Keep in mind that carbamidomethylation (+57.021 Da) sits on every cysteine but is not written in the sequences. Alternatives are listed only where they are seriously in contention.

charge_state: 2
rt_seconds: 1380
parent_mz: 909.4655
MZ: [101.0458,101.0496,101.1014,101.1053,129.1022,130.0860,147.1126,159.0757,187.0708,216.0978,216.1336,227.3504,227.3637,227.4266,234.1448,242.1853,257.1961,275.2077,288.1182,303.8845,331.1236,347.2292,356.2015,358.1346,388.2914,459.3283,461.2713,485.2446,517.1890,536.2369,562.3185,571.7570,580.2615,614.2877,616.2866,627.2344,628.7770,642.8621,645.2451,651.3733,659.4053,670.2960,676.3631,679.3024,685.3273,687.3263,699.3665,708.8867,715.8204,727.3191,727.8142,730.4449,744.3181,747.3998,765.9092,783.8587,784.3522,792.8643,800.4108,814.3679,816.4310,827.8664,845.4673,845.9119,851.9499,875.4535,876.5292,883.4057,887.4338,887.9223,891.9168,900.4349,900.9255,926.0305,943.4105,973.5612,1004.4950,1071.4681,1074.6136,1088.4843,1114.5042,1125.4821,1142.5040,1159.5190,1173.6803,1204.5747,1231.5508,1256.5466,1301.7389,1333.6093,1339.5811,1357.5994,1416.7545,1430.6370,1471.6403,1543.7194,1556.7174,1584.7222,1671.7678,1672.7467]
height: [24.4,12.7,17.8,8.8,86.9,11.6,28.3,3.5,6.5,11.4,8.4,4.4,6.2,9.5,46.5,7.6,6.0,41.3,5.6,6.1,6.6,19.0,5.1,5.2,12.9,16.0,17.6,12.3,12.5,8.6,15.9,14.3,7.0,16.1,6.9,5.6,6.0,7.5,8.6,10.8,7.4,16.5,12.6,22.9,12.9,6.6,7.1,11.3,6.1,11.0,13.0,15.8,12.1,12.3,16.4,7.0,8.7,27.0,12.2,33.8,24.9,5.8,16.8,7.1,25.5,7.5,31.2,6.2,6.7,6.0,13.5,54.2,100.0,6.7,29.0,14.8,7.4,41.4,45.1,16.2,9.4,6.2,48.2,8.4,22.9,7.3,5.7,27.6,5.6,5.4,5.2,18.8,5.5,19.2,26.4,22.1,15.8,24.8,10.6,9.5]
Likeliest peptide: DATNDQVTKDAAEAIKK
Confidence: 99%
Competing matches: none
Theoretical neutral mass: 1816.9167 Da
Matched intensity: 36%
Bonds covered: 15 of 16
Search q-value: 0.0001
Protein match: Isocitrate dehydrogenase [NADP] cytoplasmic (IDH1, O75874)
Location: 50-66
Measured neutral mass: 1816.916 Da
What each peak is: 147.1126 y1 | 275.2077 y2 | 388.2914 y3 | 459.3283 y4 | 659.4053 y6 | 730.4449 y7 | 845.4673 y8 | 973.5612 y9 | 1074.6136 y10 | 1173.6803 y11 | 1301.7389 y12 | 651.3733 y12^2 | 1416.7545 y13 | 708.8867 y13^2 | 765.9092 y14^2 | 816.4310 y15^2 | 851.9499 y16^2 | 187.0708 b2 | 288.1182 b3 | 517.1890 b5 | 645.2451 b6 | 744.3181 b7 | 1088.4843 b10 | 1159.5190 b11 | 580.2615 b11^2 | 1430.6370 b14 | 715.8204 b14^2 | 1543.7194 b15 | 129.1022 y1-H2O | 130.0860 y1-NH3 | 257.1961 y2-H2O | 642.8621 y12-NH3^2 | 627.2344 b6-H2O | 536.2369 b10-NH3^2 | 159.0757 a2 | 331.1236 int(TND) | 358.1346 int(NDQ)
Probably co-isolated: RQAEEAEEQANTNLSK (2+, m/z 909.43): 234.1448 y2 | 347.2292 y3 | 356.2015 b3 | 461.2713 y4 | 485.2446 b4 | 562.3185 y5 | 614.2877 b5 | 676.3631 y6 | 685.3273 b6 | 747.3998 y7 | 814.3679 b7 | 875.4535 y8 | 943.4105 b8 | 1004.4950 y9 | 1071.4681 b9 | 1142.5040 b10 | 1204.5747 y11 | 1256.5466 b11 | 1357.5994 b12 | 1471.6403 b13 | 1584.7222 b14

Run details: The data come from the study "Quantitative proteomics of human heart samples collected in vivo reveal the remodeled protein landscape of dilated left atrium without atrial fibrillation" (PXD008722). Organism: Homo sapiens. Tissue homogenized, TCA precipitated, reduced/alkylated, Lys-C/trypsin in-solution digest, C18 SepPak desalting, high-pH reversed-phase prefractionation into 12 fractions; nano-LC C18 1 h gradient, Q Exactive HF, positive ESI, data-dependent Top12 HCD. Sample conditions: material: right atrium biopsy; clinical group: mitral valve regurgitation; fraction: 5. Digestion protease: trypsin. Dissociation method: HCD.